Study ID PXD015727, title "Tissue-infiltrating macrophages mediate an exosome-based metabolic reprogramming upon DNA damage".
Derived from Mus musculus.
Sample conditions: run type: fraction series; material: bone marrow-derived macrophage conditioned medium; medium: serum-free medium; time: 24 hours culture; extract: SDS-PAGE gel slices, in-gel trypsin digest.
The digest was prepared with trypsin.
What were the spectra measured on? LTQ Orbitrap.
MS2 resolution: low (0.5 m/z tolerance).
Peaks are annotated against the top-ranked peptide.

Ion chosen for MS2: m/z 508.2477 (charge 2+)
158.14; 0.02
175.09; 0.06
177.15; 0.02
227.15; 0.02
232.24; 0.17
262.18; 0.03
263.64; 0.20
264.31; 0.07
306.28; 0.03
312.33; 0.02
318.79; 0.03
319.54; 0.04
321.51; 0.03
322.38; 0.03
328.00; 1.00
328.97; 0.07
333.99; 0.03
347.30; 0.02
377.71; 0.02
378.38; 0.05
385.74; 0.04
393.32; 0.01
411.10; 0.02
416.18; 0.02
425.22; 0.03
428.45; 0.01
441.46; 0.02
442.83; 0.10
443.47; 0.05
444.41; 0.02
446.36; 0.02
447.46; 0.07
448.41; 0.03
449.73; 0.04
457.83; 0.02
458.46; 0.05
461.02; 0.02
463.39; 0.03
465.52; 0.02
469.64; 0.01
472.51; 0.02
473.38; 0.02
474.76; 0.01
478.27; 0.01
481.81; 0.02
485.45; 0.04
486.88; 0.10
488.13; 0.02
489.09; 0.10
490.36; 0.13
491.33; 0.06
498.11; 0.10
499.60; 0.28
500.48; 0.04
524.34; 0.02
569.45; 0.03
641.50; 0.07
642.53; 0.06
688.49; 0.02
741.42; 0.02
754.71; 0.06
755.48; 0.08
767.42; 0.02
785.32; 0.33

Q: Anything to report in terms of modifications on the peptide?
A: Reportable modification: yes; carbamidomethylation on C2 and carbamidomethylation on H4.

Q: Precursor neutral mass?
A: 1014.481 Da, found by subtracting 1.00728 from the m/z and multiplying the difference by 2.

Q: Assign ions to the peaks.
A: 232.24 is y2 | 262.18 is b2 | 447.46 is y4 | 448.41 is y4 isotope | 499.60 is precursor-H2O++ | 569.45 is b4 | 641.50 is y5

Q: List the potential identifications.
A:
1. TC[Carbamidomethyl]IH[Carbamidomethyl]TNGR, probability 0.90

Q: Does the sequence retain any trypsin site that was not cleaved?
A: Missed cleavages: none.